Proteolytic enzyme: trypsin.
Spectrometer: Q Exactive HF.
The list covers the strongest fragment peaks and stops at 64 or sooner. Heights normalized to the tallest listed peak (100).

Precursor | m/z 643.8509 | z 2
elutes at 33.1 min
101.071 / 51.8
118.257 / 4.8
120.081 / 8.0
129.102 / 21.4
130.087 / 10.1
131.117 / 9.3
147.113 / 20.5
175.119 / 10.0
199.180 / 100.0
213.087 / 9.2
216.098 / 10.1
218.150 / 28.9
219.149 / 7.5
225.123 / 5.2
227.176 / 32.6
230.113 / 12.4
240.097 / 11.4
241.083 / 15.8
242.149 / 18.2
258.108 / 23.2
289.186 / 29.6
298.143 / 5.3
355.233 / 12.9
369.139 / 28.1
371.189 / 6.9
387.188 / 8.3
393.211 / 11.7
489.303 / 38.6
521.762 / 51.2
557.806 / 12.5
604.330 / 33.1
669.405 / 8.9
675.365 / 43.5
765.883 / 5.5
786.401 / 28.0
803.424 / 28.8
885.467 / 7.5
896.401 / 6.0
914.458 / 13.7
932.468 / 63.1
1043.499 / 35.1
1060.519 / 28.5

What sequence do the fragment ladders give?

The precursor sits at m/z 643.8509 with charge 2+, so the neutral mass is 1285.687 Da.

y ladder, starting at 19.018 for water plus a proton, read from the C-terminus:
y1 147.113: +128.095 = K
y2 218.150: +71.037 = A
y3 289.186: +71.036 = A
y5 489.303: +200.117 = possibly L/I + S, or T + V
y6 604.330: +115.027 = D
y7 675.365: +71.035 = A
y8 803.424: +128.059 = Q
y9 932.468: +129.044 = E
y10 1060.519: +128.051 = Q
Remaining mass between the last y ion and MH+: 226.18 = perhaps L/I + L/I

b series | from N-terminus | start H+ (1.007):
b2 227.176: +226.169 = perhaps L/I + L/I
b3 355.233: +128.057 = Q

The steps fix <gap 226.169>QEQAD<gap 200.117>AAK, where a mass stands for residues that they leave open.

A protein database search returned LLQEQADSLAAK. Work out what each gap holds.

226.169 = LL (calculated 226.168)
200.117 = SL (calculated 200.116)
Calculated mass 1285.688 Da; observed 1285.687 Da.

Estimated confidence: near certain, 99%
Fragment annotation: y1 = 147.11 | y2 = 218.15 | y3 = 289.19 | y5 = 489.30 | y6 = 604.33 | y7 = 675.37 | y8 = 803.42 | y9 = 932.47 | y10 = 1060.52 | b2 = 227.18 | b3 = 355.23 | y1-H2O = 129.10 | y1-NH3 = 130.09 | y8-NH3 = 786.40 | y8-H2O++ = 393.21 | y9-H2O = 914.46 | y10-NH3 = 1043.50 | y10-H2O++ = 521.76 | a2 = 199.18 | int. QE-CO = 230.11 | int. QE-H2O = 240.10 | int. LQ = 242.15 | int. QE = 258.11 | int. LQE = 371.19 | int. ADSL = 387.19 | imm Q = 101.07